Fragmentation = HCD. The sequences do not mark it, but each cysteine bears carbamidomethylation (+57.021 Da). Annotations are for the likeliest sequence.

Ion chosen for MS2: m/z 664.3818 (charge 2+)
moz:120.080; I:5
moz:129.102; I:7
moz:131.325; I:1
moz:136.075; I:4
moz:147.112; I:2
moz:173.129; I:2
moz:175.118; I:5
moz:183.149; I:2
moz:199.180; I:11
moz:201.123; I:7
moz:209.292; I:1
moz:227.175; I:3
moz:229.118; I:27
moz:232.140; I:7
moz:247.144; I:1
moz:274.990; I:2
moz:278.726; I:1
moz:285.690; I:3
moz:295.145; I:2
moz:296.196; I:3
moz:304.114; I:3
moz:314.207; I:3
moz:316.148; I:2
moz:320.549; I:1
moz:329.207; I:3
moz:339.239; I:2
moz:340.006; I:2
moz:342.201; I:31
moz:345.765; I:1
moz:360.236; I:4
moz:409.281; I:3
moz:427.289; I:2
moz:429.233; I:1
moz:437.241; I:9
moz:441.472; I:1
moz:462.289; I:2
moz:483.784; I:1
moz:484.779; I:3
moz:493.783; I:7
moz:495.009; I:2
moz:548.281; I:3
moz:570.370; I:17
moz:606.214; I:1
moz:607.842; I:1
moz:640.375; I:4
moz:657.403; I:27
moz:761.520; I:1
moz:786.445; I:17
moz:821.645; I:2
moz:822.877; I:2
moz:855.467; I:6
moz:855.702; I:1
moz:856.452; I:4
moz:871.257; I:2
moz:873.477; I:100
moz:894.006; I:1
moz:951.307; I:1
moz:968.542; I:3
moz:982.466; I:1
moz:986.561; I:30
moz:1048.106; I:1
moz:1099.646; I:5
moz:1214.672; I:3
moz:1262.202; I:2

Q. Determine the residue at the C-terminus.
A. R, that is, arginine.

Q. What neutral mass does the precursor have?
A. 1326.749 Da, where the mass equals 2 times (m/z − 1.00728).

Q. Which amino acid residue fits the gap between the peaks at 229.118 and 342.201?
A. Gap 113.083: leucine or isoleucine (L/I), residue mass 113.084.

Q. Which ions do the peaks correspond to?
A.
175.118,y1
232.140,y2
360.236,y3
570.370,y5
657.403,y6
329.207,y6^2+
786.445,y7
873.477,y8
437.241,y8^2+
986.561,y9
493.783,y9^2+
1099.646,y10
1214.672,y11
607.842,y11^2+
229.118,b2
342.201,b3
640.375,y6-NH3
855.467,y8-H2O
856.452,y8-NH3
484.779,y9-H2O^2+
201.123,a2
314.207,a3
199.180,internal LI-CO
227.175,internal LI
304.114,internal SES
339.239,internal PIK
429.233,internal DLIS

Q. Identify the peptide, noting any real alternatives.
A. LDLISESPIKGR 0.99

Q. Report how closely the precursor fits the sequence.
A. Calculated m/z 664.3826 implies an error of -1.3 ppm.

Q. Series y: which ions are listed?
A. y1, y2, y3, y5, y6, y7, y8, y9, y10 and y11.